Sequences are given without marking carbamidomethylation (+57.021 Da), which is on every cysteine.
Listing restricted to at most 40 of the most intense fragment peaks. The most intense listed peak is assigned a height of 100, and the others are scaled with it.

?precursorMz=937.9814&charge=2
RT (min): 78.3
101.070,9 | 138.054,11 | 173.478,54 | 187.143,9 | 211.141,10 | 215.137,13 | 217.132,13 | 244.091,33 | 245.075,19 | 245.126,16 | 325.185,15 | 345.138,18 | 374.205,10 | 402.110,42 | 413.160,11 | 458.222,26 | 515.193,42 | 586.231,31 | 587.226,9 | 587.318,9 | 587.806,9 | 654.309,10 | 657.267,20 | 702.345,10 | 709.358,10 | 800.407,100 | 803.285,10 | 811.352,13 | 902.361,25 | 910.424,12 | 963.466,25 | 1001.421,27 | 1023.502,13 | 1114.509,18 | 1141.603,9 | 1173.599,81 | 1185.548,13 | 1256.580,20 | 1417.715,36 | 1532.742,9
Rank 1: LTQDPFPLYPGEEIQK - strong
Mods: none
Mass error: +1.1 ppm
Cleavages seen: 6 of 15
From protein: Major vault protein (ROHU_029253, A0A498LX76)
Residues: 96-111
Taxon: Labeo rohita
Residues whose order the peaks leave open: L1-T2, P5-F6, P7-L8, P10-K16
Interpreted peaks:
- y7, 800.407
- y10, 1173.599
- y12, 1417.715
- b4, 458.222
- y8, 963.466
- internal-TQD, 345.138
- b3-H2O, 325.185
- b2, 215.137
- internal-PGEE, 413.160
- internal-PLY, 374.205
- y12^2, 709.358
- b6, 702.345
- y13, 1532.742
- a2, 187.143
- imm Q, 101.070

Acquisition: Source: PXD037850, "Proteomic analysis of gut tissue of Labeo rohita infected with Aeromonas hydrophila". The material is from Labeo rohita. Proteomic comparison of intestine tissue of Labeo rohita (rohu) infected with Aeromonas hydrophila versus PBS-injected controls, sampled 48 hours after challenge. Label-free discovery proteomics on four pooled samples per group, with targeted SRM validation. Conditions of this sample: material: intestine tissue; treatment: vehicle (PBS injection); time: 48 hours post infection. Protease for the digest: trypsin. The measurements used Orbitrap Fusion as the mass spectrometer and HCD for fragmentation.